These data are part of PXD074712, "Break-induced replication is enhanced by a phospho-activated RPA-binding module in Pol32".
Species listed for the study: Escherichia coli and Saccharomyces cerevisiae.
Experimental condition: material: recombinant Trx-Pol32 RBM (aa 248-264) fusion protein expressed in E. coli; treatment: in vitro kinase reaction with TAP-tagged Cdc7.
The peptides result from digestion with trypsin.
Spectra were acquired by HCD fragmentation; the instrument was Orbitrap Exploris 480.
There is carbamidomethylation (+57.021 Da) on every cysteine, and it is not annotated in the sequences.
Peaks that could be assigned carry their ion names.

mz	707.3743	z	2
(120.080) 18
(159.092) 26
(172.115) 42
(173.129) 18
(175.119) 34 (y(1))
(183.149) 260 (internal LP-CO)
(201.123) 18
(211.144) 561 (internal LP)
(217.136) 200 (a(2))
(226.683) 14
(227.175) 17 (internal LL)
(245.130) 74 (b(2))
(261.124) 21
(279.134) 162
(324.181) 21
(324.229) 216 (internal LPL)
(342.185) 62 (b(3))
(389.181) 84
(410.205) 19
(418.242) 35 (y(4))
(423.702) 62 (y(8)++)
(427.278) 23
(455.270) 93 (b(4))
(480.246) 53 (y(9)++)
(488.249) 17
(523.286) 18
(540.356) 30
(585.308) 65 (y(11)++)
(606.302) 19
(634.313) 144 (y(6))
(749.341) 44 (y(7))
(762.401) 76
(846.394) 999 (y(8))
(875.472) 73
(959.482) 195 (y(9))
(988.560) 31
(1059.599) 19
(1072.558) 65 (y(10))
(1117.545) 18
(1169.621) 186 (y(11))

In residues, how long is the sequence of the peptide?
13 amino acid residues.

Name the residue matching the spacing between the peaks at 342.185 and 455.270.
Gap 113.085: leucine or isoleucine (L/I), residue mass 113.084.

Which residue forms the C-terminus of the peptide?
That is arginine (R).

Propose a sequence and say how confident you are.
1. MLPLLPDSEGSVR, 99%

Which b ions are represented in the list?
b2, b3 and b4.

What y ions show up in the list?
y1, y4, y6, y7, y8, y9, y10 and y11.

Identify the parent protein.
USG-1 protein (usg, P08390, Escherichia coli), residues 199 to 211.

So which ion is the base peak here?
m/z 846.394 = y(8); the last 8 residues (PDSEGSVR), charge 1+.